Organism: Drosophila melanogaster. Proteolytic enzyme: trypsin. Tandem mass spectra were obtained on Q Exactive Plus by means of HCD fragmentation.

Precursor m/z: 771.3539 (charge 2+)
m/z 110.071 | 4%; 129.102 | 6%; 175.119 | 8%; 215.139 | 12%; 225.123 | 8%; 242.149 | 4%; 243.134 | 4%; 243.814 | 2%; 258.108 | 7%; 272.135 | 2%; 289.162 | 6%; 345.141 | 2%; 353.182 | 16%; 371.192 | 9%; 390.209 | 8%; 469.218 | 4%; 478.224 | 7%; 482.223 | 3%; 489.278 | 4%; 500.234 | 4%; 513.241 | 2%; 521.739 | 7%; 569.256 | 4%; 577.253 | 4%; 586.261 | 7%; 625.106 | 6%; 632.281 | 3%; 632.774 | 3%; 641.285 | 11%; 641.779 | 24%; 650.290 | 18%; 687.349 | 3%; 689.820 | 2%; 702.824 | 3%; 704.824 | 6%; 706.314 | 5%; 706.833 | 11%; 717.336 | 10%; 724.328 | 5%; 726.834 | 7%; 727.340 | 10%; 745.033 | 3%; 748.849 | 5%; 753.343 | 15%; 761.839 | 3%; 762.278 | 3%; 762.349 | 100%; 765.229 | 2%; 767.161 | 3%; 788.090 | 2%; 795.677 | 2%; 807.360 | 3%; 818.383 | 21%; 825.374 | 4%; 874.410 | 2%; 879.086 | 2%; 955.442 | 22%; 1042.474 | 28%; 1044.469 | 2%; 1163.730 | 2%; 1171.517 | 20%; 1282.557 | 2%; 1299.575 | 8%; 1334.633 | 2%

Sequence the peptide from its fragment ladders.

For the precursor at m/z 771.3539 in charge state 2+, the neutral mass is 1540.693 Da.

Here is the y series, read from the C-terminus and starting from water plus a proton (19.018):
y1 175.119: +156.101 = R
y2 289.162: +114.043 = N
y3 390.209: +101.047 = T
y4 489.278: +99.069 = V
y5 717.336: +228.058 = C(+125.05)
y6 818.383: +101.047 = T
y7 955.442: +137.059 = H
y8 1042.474: +87.032 = S
y9 1171.517: +129.043 = E
y10 1299.575: +128.058 = Q
MH+ - last y ion: 242.13 = a gap consistent with E + L/I, or K + N

b ions, from the N-terminus, starting at a proton (1.007):
b2 243.134: +242.127 = a gap consistent with E + L/I, or K + N
b3 371.192: +128.058 = Q
b4 500.234: +129.042 = E
b6 724.328: +224.094 = a gap consistent with H + S
b7 825.374: +101.046 = T

Reading, N- to C-terminus: (242.127 Da)QESHTC[Nethylmaleimide]VTNR (unresolved stretches are given as masses).

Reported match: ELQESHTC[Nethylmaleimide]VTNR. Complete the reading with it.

The gap of 242.127 is EL, calculated 242.127.
Whole peptide: calculated 1540.694 Da, measured 1540.693.

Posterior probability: 0.99
Peak assignments:
immonium H 110.071
y1 175.119
a2 215.139
b2-H2O 225.123
int. LQ 242.149
b2 243.134
int. QE 258.108
y2-NH3 272.135
y2 289.162
int. QES 345.141
b3-H2O 353.182
b3 371.192
y3 390.209
y7-H2O(2+) 469.218
y7(2+) 478.224
b4-H2O 482.223
y4 489.278
b4 500.234
y8(2+) 521.739
b5-H2O 569.256
y9-H2O(2+) 577.253
y9(2+) 586.261
y10-H2O(2+) 641.285
y10-NH3(2+) 641.779
y10(2+) 650.290
b6-H2O 706.314
y11(2+) 706.833
y5 717.336
b6 724.328
precursor-H2O(2+) 762.349
b7-H2O 807.360
y6 818.383
b7 825.374
y7 955.442
y8 1042.474
y9 1171.517
y10-NH3 1282.557
y10 1299.575